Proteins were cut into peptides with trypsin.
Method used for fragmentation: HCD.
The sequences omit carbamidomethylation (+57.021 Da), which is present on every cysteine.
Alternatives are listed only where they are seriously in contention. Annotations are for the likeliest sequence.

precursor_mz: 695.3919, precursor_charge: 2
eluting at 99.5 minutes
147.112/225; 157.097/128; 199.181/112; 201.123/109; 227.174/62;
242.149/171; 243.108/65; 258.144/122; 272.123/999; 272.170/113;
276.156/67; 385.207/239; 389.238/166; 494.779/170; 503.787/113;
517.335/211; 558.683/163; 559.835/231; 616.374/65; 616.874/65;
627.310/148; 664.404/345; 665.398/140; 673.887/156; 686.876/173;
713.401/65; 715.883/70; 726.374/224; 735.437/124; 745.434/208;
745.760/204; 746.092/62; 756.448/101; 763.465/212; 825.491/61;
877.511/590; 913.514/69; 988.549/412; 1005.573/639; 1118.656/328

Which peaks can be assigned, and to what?
272.123 = b2 | 1005.573 = y8 | 877.511 = y7 | 988.549 = y8-NH3 | 664.404 = y5 | 1118.656 = y9 | 385.207 = b3 | 559.835 = y9++ | 147.112 = y1 | 726.374 = b6 | 763.465 = y6 | 517.335 = y4 | 686.876 = parent-NH3++ | 242.149 = int. LQ | 494.779 = y8-NH3++ | 389.238 = y3 | 627.310 = b5 | 258.144 = y2-H2O | 199.181 = int. IL-CO | 276.156 = y2 | 616.374 = y10++ | 616.874 = y10++ iso1 | 243.108 = int. QN | 227.174 = int. IL

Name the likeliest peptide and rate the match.
(carb)-DILQNVFKLEK (confidence 0.99)

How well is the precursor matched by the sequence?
+2.1 ppm, based on a calculated m/z of 695.3905.

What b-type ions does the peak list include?
b2, b3, b5 and b6.

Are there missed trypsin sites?
The sequence shows 1: after K8.